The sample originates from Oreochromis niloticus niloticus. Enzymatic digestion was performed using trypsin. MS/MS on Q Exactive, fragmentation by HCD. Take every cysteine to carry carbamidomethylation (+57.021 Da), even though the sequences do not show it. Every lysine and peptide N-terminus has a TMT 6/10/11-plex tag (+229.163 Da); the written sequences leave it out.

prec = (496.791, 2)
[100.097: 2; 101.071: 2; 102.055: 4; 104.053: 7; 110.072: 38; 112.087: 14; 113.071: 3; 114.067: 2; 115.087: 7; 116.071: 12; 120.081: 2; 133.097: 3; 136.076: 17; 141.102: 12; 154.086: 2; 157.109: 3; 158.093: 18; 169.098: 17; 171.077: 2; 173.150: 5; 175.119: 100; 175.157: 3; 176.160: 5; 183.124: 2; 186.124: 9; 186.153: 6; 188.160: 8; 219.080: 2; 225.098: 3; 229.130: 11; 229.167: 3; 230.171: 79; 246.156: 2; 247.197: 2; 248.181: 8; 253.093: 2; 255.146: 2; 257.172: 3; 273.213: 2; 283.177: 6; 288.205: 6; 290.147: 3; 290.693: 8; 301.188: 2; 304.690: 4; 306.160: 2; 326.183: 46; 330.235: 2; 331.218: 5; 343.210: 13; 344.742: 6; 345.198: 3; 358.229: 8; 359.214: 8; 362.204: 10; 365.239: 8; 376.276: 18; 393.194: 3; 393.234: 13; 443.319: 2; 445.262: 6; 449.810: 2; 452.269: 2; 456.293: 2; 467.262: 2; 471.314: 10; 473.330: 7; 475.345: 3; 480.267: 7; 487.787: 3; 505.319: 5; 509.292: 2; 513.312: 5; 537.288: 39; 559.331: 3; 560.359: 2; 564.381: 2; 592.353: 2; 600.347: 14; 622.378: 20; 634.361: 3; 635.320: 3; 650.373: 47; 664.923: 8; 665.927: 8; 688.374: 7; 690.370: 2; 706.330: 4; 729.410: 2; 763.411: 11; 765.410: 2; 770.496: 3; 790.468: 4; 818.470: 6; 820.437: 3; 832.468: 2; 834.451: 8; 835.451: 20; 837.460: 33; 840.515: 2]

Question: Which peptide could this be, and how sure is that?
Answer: YSGIPAR
ID confidence: confident, 99%

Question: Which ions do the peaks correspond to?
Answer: 112.087 R-NH3 immonium | 136.076 Y immonium | 157.109 y1-H2O | 158.093 y1-NH3 | 175.119 y1 | 229.130 y2-NH3 | 230.171 tag ion | 246.156 y2 | 326.183 y3-NH3 | 343.210 y3 | 365.239 a1 | 393.234 b1 | 452.269 a2 | 456.293 y4 | 480.267 b2 | 487.787 prec-H2O²⁺ | 509.292 a3 | 513.312 y5 | 537.288 b3 | 600.347 y6 | 622.378 a4 | 650.373 b4 | 729.410 b5-H2O | 790.468 a6 | 818.470 b6

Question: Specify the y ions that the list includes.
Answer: y1, y2, y3, y4, y5 and y6.

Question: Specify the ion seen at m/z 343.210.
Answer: The peak at m/z 343.210 is y3: the last 3 residues (PAR), charge 1+.

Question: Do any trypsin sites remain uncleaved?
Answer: The peptide contains none.